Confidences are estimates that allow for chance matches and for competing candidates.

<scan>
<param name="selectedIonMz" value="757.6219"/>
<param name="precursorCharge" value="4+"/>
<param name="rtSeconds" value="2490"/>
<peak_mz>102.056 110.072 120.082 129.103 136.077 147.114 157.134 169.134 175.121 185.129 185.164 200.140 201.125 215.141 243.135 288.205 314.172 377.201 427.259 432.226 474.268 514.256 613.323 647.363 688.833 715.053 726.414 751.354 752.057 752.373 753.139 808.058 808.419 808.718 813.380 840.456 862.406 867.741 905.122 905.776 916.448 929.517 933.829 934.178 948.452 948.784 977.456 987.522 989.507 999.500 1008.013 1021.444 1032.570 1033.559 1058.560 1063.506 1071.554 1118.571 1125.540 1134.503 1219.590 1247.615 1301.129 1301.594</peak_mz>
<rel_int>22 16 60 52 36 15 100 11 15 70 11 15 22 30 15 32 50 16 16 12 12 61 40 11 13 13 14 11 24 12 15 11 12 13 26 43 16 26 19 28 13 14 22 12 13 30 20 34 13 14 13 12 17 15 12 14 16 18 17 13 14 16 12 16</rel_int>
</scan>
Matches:
* ALELYGIPRDSYSGEEEMFNLVHAMR (0.99)
Chemical formula: C133H203N35O42S2
Share of listed intensity explained: 57%
Bond coverage: 15 of 25
Order not fixed by the main ion series: A1-L2, G6-I7, P8-E15, A24-M25
Fragment ions: 175.121 is y1, 377.201 is y3, 514.256 is y4, 613.323 is y5, 726.414 is y6, 840.456 is y7, 987.522 is y8, 1118.571 is y9, 1247.615 is y10, 688.833 is y11^2, 1134.503 is y19^2, 1219.590 is y21^2, 813.380 is y21^3, 1301.129 is y22^2, 867.741 is y22^3, 948.452 is y24^3, 185.129 is b2, 314.172 is b3, 427.259 is b4, 157.134 is a2, 215.141 is int(LE-CO), 243.135 is int(LE), 102.056 is immonium E, 110.072 is immonium H, 120.082 is immonium F, 136.077 is immonium Y, 948.784 is y24^3 M+1

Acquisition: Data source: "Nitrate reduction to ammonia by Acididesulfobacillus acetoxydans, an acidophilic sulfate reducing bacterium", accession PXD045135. The sample was prepared from Acididesulfobacillus acetoxydans. The sample: strain: DSM 29876; material: cells; medium: anoxic basal medium with glycerol and yeast extract; time: mid-exponential phase; treatment: nitrate as electron acceptor (20 mM nitrate). Proteolysis was carried out with trypsin. Fragment spectra were generated by HCD and measured on Orbitrap Exploris 480.